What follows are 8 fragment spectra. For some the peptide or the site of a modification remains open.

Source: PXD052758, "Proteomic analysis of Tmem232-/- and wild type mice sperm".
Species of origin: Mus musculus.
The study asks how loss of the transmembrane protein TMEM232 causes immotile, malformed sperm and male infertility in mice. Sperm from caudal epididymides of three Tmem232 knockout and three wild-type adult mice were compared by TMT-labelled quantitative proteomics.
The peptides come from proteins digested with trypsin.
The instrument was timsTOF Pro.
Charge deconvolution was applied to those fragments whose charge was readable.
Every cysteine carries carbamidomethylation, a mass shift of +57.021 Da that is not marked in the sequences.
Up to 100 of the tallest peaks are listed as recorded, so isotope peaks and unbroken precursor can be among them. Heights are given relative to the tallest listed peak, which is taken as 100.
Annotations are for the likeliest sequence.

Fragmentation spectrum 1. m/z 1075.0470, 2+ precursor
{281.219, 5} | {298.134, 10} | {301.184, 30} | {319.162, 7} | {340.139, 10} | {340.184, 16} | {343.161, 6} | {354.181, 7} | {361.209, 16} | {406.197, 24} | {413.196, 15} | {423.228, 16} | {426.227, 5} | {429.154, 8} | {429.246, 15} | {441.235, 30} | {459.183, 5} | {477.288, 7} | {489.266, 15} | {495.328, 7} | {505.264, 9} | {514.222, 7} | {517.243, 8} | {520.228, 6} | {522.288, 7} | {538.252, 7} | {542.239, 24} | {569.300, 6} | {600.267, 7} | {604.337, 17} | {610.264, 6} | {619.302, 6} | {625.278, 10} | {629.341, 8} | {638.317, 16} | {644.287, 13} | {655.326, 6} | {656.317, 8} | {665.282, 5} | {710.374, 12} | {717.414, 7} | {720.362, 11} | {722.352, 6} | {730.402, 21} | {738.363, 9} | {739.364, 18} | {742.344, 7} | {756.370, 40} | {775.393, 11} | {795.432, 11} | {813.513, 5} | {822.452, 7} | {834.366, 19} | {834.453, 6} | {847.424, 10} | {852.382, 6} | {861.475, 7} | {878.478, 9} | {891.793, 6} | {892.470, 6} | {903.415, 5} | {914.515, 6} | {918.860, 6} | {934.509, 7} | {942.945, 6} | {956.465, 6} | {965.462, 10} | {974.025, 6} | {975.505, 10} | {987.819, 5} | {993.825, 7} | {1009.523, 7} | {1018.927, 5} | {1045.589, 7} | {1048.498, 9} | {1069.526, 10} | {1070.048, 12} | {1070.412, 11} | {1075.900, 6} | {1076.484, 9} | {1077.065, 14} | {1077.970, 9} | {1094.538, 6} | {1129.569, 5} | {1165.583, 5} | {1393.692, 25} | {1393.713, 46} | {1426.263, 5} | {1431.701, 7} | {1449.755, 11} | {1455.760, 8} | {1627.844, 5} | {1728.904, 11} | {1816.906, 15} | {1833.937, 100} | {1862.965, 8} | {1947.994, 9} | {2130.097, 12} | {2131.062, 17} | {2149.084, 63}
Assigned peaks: 301.184 y3 | 429.246 y4 | 730.402 y7 | 1393.713 y12 | 1833.937 y16 | 974.025 y17++ | 413.196 b4 | 542.239 b5 | 655.326 b6 | 756.370 b7 | 739.364 y13-NH3++ | 795.432 y14-H2O++ | 1816.906 y16-NH3 | 298.134 b3-H2O | 738.363 b7-H2O | 340.184 LPE internal
Potential peptides:
- DSLPELTPQQYFSTLQPGK (99%)
Calculated mass: 2148.0739 Da | Share of listed intensity explained: 32% | Organism: Mus musculus

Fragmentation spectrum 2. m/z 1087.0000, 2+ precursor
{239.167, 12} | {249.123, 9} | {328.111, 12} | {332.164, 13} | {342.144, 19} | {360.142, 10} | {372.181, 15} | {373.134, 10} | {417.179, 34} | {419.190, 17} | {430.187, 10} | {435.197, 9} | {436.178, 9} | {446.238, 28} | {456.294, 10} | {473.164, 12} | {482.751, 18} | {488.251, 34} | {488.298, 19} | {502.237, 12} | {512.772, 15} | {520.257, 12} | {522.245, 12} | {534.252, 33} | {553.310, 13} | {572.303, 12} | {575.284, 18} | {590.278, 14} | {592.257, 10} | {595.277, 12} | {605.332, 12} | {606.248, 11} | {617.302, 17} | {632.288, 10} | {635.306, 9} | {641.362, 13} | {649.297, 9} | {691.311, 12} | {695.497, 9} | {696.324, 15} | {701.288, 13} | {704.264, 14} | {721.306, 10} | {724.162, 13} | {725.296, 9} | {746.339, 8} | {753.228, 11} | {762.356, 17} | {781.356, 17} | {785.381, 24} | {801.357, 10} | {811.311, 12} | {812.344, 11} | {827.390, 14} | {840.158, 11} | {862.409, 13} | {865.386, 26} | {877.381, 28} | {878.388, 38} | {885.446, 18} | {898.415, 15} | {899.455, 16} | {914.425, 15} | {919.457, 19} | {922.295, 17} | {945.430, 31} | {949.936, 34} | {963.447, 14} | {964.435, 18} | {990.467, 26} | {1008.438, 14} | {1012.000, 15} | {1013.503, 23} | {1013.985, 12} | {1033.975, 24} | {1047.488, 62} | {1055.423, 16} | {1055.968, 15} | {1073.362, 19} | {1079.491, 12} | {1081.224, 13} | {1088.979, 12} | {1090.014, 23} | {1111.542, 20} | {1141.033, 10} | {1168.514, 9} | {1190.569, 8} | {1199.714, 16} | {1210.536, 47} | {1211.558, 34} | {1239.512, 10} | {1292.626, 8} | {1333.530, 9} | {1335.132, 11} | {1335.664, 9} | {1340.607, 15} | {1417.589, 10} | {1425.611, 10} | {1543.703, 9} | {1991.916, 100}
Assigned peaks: 446.238 y4 | 691.311 y6 | 762.356 y7 | 877.381 y8 | 990.467 y9 | 1047.488 y10 | 1210.536 y11 | 898.415 y17++ | 534.252 b5 | 963.447 b9 | 417.179 b4-H2O | 945.430 b9-H2O
Potential peptides:
- ETFGVNN(+0.98)TVYGIDAMNPSSR (50%)
- ETFGVN(+0.98)NTVYGIDAMNPSSR (40%)
The peaks do not settle the modification site.

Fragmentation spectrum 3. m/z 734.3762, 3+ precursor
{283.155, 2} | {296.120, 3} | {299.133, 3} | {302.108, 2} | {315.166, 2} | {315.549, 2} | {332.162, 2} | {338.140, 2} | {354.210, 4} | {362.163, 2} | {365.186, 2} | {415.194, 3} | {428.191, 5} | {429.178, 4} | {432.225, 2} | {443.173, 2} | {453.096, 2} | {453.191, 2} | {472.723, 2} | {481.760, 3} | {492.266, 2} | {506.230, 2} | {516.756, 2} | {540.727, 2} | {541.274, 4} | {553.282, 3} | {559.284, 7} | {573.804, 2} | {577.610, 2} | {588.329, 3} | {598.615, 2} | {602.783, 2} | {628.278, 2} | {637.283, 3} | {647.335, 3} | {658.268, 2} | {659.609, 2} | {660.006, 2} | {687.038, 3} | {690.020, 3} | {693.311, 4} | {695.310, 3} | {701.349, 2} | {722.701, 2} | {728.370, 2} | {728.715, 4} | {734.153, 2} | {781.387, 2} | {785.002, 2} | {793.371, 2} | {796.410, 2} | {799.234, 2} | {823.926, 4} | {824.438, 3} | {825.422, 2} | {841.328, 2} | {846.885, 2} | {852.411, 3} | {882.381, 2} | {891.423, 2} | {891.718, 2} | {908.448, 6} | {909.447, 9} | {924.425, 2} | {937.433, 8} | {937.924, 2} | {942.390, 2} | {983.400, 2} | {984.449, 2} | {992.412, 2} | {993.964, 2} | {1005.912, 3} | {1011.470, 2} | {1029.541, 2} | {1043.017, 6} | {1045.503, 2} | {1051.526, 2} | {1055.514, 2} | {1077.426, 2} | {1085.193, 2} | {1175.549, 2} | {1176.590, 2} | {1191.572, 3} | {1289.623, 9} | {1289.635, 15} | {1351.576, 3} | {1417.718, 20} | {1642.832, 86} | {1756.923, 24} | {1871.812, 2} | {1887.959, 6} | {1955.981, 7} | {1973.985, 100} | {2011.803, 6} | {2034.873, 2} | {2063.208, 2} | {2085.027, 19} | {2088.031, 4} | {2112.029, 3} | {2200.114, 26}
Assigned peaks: 908.448 y8 | 1055.514 y9 | 1289.623 y11 | 1417.718 y12 | 1642.832 y14 | 1973.985 y17 | 1051.526 y18++ | 701.349 y18+++ | 315.166 b3 | 559.284 b5 | 573.804 b10++ | 647.335 b11++ | 825.422 b15++ | 332.162 y5-H2O++ | 891.423 y8-NH3 | 1175.549 y10-NH3 | 1955.981 y17-H2O | 2085.027 y18-NH3 | 1043.017 y18-NH3++ | 428.191 b4-H2O | 429.178 b4-NH3 | 541.274 b5-H2O | 728.370 precursor-H2O+++ | 354.210 PQK internal
Potential peptides:
- VQSMLPQKPHFGAVEETFR (99%)
Calculated mass: 2200.1099 Da | Share of listed intensity explained: 54% | Organism: Mus musculus

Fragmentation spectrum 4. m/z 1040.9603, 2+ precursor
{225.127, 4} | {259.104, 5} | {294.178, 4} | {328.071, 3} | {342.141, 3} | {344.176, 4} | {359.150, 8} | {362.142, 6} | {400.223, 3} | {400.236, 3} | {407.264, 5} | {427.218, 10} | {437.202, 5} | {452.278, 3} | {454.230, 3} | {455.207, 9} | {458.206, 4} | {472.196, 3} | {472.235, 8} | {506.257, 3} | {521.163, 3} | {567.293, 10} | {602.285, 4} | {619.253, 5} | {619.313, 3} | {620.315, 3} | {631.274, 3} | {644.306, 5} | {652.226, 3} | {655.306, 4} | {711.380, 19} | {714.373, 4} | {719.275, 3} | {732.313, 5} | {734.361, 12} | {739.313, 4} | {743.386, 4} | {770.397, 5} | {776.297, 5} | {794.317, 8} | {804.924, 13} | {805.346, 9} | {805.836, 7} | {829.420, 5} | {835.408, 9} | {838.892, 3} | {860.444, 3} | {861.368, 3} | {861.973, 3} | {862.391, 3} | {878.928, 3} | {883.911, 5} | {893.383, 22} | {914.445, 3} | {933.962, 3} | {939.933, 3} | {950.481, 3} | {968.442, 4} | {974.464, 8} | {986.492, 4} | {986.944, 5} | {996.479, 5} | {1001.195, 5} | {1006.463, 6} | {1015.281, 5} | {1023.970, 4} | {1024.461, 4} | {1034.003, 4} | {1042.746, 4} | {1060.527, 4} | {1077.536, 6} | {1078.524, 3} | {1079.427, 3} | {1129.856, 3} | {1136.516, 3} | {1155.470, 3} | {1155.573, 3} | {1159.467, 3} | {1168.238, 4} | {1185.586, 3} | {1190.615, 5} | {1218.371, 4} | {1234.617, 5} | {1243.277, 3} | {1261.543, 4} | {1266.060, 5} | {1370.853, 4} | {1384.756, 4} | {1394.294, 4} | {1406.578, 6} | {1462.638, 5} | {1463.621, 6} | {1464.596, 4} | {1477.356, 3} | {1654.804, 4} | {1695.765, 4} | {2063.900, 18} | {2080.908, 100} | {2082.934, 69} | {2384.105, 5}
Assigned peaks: 294.178 y2 | 407.264 y3 | 567.293 y4 | 714.373 y5 | 986.492 y8 | 1261.543 y10 | 631.274 y10++ | 1462.638 y13 | 805.346 y14++ | 359.150 b3 | 472.235 b4 | 619.313 b5 | 454.230 b4-H2O | 455.207 b4-NH3 | 602.285 b5-NH3 | 2080.908 precursor
Potential peptides:
- QETLFGGSDCTGNFCLFK (90%)
Calculated mass: 2079.9030 Da | Share of listed intensity explained: 27% | Organism: Mus musculus

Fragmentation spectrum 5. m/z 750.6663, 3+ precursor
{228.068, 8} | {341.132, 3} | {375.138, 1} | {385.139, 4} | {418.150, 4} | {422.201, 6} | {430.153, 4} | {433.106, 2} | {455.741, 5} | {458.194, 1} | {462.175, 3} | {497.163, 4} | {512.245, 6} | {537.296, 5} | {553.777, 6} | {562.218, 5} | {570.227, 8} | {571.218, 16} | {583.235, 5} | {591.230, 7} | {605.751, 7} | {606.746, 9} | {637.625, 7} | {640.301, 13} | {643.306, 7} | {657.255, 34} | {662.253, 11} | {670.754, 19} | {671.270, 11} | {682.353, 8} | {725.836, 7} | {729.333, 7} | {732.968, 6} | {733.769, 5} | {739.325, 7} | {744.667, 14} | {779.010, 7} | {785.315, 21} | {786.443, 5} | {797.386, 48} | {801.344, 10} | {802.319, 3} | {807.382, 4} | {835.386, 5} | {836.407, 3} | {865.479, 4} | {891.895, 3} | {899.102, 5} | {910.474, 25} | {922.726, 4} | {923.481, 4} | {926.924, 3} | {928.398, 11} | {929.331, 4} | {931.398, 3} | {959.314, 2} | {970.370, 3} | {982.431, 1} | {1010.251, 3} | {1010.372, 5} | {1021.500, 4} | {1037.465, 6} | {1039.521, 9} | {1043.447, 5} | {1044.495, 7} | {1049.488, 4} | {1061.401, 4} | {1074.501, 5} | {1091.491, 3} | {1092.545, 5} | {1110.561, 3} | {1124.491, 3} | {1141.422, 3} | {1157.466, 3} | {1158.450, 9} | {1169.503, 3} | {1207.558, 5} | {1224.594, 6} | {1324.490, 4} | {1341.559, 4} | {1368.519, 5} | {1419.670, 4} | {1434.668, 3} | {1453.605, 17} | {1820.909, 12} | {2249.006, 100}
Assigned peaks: 422.201 y4 | 682.353 y6 | 797.386 y7 | 910.474 y8 | 455.741 y8++ | 1039.521 y9 | 1110.561 y10 | 1207.558 y11 | 725.836 y13++ | 512.245 b4 | 640.301 b5 | 928.398 b7 | 670.754 b11++ | 1453.605 b12 | 1021.500 y9-H2O | 1092.545 y10-H2O | 562.218 b9-NH3++ | 662.253 b11-NH3++ | 1043.447 b18-H2O++ | 744.667 precursor-H2O+++
Potential peptides:
- RPEEQCQDN(-17.03)AELDFISGMK (60%)

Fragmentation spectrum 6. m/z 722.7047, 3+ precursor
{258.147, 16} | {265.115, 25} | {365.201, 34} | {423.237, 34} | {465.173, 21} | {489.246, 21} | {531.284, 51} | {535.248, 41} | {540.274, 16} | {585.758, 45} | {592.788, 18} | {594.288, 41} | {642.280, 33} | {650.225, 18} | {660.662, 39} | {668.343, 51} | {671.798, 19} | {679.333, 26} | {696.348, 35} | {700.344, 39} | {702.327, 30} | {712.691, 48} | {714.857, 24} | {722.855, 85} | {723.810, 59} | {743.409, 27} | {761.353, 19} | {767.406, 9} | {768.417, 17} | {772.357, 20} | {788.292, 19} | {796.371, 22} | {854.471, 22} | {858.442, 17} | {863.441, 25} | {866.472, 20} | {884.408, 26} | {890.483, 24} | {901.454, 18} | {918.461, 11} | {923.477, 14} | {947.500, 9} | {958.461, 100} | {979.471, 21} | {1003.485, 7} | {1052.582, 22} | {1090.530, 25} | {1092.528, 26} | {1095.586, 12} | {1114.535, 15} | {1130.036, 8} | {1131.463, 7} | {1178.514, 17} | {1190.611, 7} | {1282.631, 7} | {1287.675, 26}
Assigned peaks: 531.284 y4 | 668.343 y5 | 767.406 y6 | 866.472 y7 | 1052.582 y9 | 423.237 b4 | 1114.535 b10 | 700.344 b13++ | 863.441 y15-H2O++ | 1282.631 b12-H2O | 923.477 b17-NH3++
Potential peptides:
- SVHVEHPQEASVVVHQVER (85%)
Calculated mass: 2165.0978 Da | Share of listed intensity explained: 19% | Organism: Mus musculus

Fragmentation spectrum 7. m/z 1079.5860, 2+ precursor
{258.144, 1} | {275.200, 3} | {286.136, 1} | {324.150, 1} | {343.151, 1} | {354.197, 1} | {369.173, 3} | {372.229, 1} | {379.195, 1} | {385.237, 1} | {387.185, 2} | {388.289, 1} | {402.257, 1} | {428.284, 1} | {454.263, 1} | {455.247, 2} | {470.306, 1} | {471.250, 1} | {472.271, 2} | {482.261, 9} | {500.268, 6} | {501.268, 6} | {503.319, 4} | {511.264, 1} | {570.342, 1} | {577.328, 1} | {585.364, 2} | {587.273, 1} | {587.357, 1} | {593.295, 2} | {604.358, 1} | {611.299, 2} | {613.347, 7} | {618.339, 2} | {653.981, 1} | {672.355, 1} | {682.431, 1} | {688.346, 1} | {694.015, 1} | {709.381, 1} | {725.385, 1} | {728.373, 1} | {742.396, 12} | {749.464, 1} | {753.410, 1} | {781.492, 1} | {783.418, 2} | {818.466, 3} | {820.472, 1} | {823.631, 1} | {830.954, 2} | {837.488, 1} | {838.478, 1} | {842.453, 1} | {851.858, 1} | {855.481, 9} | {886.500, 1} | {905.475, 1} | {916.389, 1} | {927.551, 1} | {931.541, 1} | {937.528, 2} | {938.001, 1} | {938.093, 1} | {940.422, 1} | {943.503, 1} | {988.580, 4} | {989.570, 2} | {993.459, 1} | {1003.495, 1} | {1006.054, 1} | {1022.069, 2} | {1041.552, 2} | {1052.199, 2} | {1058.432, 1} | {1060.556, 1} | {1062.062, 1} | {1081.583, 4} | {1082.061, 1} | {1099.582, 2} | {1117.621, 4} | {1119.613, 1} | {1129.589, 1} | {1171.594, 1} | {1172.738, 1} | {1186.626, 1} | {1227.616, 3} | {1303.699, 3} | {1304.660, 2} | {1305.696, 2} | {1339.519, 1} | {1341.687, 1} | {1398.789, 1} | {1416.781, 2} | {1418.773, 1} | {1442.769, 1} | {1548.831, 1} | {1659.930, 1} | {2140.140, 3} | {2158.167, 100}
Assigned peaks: 388.289 y3 | 503.319 y4 | 618.339 y5 | 818.466 y7 | 931.541 y8 | 988.580 y9 | 1117.621 y10 | 1303.699 y11 | 1416.781 y12 | 886.500 y15++ | 1022.069 y18++ | 286.136 b3 | 387.185 b4 | 500.268 b5 | 613.347 b6 | 742.396 b7 | 855.481 b8 | 1041.552 b9 | 1227.616 b11 | 1099.582 y10-H2O | 369.173 b4-H2O | 482.261 b5-H2O | 258.144 a3 | 2158.167 precursor
Potential peptides:
- N(+0.98)GLTLIELWEGLTVDDIKK (99%)
Calculated mass: 2157.1569 Da | Share of listed intensity explained: 67% | Organism: Mus musculus

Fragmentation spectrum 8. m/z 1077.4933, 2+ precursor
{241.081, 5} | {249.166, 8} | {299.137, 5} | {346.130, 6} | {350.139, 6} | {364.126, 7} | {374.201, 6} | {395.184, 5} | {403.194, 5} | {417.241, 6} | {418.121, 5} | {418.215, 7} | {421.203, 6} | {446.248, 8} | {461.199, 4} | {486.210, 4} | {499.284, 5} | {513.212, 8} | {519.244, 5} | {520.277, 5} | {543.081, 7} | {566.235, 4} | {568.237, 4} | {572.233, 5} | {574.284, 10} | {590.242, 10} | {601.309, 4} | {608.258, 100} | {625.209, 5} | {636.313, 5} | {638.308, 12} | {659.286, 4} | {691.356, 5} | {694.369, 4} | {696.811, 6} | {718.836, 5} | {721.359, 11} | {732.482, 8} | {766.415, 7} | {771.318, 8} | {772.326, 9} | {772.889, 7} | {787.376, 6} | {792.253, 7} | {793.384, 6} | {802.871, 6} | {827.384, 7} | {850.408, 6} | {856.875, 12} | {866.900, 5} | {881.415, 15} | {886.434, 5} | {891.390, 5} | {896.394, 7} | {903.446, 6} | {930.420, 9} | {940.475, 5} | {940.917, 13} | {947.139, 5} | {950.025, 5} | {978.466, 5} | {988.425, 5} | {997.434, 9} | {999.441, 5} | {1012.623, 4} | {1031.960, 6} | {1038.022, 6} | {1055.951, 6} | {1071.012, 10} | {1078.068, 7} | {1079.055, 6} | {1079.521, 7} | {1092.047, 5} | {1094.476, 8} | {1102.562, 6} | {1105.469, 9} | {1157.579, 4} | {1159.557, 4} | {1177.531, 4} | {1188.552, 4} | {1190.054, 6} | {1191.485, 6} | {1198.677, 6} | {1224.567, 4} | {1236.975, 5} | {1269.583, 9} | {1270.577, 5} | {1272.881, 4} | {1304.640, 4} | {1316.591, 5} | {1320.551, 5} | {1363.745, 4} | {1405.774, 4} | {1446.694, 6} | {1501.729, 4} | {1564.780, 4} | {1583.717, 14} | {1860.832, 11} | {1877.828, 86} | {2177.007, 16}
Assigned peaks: 608.258 y5 | 771.318 y6 | 997.434 y8 | 1320.551 y11 | 1877.828 y16 | 374.201 b3 | 574.284 b5 | 721.359 b6 | 1157.579 b10 | 346.130 y3-H2O | 590.242 y5-H2O | 930.420 b16-H2O++
Potential peptides:
- YLPAEFLADHPEYPFSEE (65%)